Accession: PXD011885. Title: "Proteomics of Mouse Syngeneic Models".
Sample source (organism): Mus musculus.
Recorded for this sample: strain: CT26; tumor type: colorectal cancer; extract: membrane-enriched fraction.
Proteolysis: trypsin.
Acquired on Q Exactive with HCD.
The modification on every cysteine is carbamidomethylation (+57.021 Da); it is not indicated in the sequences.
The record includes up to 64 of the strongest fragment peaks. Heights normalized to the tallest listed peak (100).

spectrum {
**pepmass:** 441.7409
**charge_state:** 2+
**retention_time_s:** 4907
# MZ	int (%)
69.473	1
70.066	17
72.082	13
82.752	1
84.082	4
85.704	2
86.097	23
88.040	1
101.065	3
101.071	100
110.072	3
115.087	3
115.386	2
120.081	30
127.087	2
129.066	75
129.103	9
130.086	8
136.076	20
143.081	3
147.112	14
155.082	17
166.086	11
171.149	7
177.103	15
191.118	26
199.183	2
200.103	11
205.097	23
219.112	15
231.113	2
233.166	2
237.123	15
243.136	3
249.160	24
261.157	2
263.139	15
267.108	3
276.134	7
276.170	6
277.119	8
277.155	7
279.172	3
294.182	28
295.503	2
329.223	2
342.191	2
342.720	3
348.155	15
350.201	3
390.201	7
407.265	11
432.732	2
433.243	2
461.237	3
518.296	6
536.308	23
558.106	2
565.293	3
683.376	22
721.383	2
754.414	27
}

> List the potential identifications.
* GAAFEIFK	firm, 99%

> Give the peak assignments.
y(1): 147.112
y(2): 294.182
y(3): 407.265
y(4): 536.308
y(5): 683.376
y(5)²⁺: 342.191
y(6): 754.414
b(2): 129.066
b(3): 200.103
y(1)-H2O: 129.103
y(1)-NH3: 130.086
y(2)-H2O: 276.170
y(2)-NH3: 277.155
y(4)-H2O: 518.296
a(2): 101.071
parent-H2O²⁺: 432.732
internal AA-CO: 115.087
internal AA: 143.081
internal AF-CO: 191.118
internal AF: 219.112
internal FE: 277.119
internal AFE: 348.155
internal FEI: 390.201
internal AFEI: 461.237
imm(K-NH3): 84.082
imm(L/I): 86.097
imm(F): 120.081

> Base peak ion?
m/z 101.071 is assigned as a(2), that is, the first 2 residues (GA), charge 1+, minus CO.

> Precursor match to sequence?
The calculated m/z equals 441.7396; accordingly, the error equals +2.9 ppm.

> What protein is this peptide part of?
ATP-dependent translocase ABCB1 (Abcb1b, P06795), residues 359 to 366.